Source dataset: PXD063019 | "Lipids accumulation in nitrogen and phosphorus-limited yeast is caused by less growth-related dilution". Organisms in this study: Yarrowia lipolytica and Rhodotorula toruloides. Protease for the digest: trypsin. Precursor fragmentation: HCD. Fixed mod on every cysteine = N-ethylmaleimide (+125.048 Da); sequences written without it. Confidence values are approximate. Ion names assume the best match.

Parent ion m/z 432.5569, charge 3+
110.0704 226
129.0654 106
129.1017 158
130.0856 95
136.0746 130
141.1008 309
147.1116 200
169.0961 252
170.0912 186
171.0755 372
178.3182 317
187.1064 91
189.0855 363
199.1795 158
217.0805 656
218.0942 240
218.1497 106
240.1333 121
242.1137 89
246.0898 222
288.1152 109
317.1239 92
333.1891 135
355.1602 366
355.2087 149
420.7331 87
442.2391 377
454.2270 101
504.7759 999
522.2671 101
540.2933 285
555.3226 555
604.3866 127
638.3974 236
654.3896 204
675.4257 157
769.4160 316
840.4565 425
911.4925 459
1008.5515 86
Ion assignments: y1 at 147.11, y2 at 218.15, y3 at 355.21, y4 at 442.24, y5 at 555.32, y6 at 654.39, y7 at 769.42, y8 at 840.46, y8²⁺ at 420.73, y9 at 911.49, y10 at 1008.55, y10²⁺ at 504.78, y11²⁺ at 540.29, b2 at 217.08, b3 at 288.12, y1-H2O at 129.10, y1-NH3 at 130.09, a2 at 189.09, AP-CO internal at 141.10, AP internal at 169.10, APA internal at 240.13, DAPA internal at 355.16, PAADV internal at 454.23, immonium H at 110.07
Proposed sequence: TDAPAADVLSHAK (very high)
PTMs: none; Molecular formula: C55H90N16O20; Calculated monoisotopic mass: 1294.6517 Da; Error: -2.2 ppm; Bond coverage: 11 of 12